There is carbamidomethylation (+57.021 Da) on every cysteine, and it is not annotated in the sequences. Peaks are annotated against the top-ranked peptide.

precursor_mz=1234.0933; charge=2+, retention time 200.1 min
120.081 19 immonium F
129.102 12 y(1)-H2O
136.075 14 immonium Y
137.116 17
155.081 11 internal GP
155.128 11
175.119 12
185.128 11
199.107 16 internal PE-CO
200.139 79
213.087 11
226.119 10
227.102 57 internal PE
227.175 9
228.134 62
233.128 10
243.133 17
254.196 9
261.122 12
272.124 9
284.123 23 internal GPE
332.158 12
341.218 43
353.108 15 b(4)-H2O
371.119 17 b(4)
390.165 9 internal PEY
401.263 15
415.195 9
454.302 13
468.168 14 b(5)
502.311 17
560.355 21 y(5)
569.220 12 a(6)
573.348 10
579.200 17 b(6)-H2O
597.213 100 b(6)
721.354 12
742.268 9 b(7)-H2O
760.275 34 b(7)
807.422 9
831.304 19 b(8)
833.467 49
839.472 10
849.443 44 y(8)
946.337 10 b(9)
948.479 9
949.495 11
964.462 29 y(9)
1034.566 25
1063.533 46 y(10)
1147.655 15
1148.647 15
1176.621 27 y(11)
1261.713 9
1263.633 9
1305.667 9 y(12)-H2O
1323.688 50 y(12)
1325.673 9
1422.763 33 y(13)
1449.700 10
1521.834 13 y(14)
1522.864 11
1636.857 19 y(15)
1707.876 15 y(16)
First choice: [-17.0265]-QDSGPEYADVVFLVDSSDRLGSK, confident
Mods: cyclisation to pyroglutamate on the N-terminus; Calculated mass: 2466.1551 Da; Order not shown by the fragments: Q1-G4, S16-D18, R19-K23

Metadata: Derived from Homo sapiens. Recorded for this sample: material: breast tumour tissue (FFPE) spiked with super-SILAC mix. Fragmentation was done with HCD.